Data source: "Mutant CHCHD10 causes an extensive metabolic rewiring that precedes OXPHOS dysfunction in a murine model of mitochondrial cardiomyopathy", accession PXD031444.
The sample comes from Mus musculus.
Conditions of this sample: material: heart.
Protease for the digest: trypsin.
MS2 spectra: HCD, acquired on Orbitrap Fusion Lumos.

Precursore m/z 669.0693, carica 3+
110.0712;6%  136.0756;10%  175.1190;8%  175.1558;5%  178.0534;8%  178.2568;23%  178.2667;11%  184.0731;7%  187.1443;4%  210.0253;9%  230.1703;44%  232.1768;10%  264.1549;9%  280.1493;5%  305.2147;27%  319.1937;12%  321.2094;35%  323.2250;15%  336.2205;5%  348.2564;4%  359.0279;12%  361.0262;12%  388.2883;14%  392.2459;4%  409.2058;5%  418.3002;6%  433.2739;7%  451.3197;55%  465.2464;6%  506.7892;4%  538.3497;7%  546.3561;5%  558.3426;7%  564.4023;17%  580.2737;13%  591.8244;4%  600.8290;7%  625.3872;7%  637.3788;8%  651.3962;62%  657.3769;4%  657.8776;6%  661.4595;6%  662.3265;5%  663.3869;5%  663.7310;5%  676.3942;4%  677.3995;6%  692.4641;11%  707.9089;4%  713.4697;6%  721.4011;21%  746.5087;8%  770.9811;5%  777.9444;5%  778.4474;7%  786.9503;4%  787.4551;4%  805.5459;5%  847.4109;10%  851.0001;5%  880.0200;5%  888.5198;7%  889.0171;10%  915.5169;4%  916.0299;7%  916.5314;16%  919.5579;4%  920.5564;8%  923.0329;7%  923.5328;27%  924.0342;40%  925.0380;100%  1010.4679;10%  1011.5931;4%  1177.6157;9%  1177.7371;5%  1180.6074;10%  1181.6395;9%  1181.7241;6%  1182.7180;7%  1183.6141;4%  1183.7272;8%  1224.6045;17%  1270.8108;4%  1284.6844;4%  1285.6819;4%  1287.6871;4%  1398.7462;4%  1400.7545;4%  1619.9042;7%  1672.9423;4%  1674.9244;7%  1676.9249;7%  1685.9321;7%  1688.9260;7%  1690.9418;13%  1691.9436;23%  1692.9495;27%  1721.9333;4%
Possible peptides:
1. [TMTpro]-C[Carbamidomethyl]DK[TMTpro]STLQIK[TMTpro], 99%
Modified residues: a TMTpro tag on the N-terminus, carbamidomethylation on C1, a TMTpro tag on K3 and a TMTpro tag on K9
Mass error: +0.1 ppm
Share of listed intensity explained: 19%
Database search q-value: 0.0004
Taxon: Mus musculus
Observed mass: 2004.186 Da
Ions assigned:
305.21	tag ion
451.32	y1
465.25	b1
506.79	b3++
564.40	y2
580.27	b2
591.82	b5-H2O++
600.83	b5++
657.38	b6++
657.88	b6++ 13C
663.39	prec-NH3+++
692.46	y3
713.47	y7++
721.40	b7++
770.98	y8++
777.94	b8++
778.45	b8++ 13C
805.55	y4
1183.61	b5-NH3